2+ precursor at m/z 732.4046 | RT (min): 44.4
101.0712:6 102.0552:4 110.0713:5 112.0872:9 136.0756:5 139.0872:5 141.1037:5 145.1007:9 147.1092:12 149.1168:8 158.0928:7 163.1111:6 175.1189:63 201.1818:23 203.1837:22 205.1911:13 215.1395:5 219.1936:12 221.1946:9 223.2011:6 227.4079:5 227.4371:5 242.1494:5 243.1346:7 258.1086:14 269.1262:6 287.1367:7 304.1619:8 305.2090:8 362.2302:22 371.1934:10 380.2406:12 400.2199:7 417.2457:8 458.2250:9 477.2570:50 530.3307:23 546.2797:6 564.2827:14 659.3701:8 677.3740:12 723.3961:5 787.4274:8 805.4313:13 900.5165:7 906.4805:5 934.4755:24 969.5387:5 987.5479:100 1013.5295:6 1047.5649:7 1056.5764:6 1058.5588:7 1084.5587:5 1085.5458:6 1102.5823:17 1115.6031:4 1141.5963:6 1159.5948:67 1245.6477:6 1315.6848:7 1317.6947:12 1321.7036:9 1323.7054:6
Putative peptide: [iTRAQ8plex]-GN[Deamidated]SLQEILER
Estimated confidence: 99%
Other possibilities: none found
Chemical formula: C55[13C]7H106N17[15N]O22
Error: +0.8 ppm
Precursor neutral mass: 1462.795 Da
What each peak is: {"y8": 987.5479, "y1": 175.1189, "b2": 477.2570, "b6": 934.4755, "y4": 530.3307, "b1": 362.2302, "y9": 1102.5823, "b3": 564.2827, "int QE": 258.1086, "b5": 805.4313, "b4": 677.3740, "int LQE": 371.1934, "imm(R-NH3)": 112.0872, "int SLQE": 458.2250, "y5": 659.3701, "y6": 787.4274, "y3": 417.2457, "y2": 304.1619, "y3-NH3": 400.2199, "int EI": 243.1346, "y1-NH3": 158.0928, "b7": 1047.5649, "y7": 900.5165, "y2-NH3": 287.1367, "y9-NH3": 1085.5458, "b3-H2O": 546.2797, "imm(Q)": 101.0712, "int LQ": 242.1494, "y8-H2O": 969.5387, "y9-H2O": 1084.5587, "a6": 906.4805, "precursor-H2O 2+": 723.3961, "int EI-CO": 215.1395, "imm(E)": 102.0552}

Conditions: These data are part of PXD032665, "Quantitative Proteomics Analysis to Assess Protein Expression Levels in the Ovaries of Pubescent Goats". Sample source (organism): Capra hircus. The study compares ovarian protein abundance between prepubertal and pubertal goats of an indigenous breed to find proteins linked to puberty onset. Left ovaries from three prepubertal and three pubertal goats were labelled with iTRAQ, pooled and analysed together by LC-MS/MS. Conditions of this sample: strain: Anhui white goat; material: ovary; itraq mix: prepubertal and pubertal ovaries. Cleaved with trypsin. Instrument | Q Exactive HF.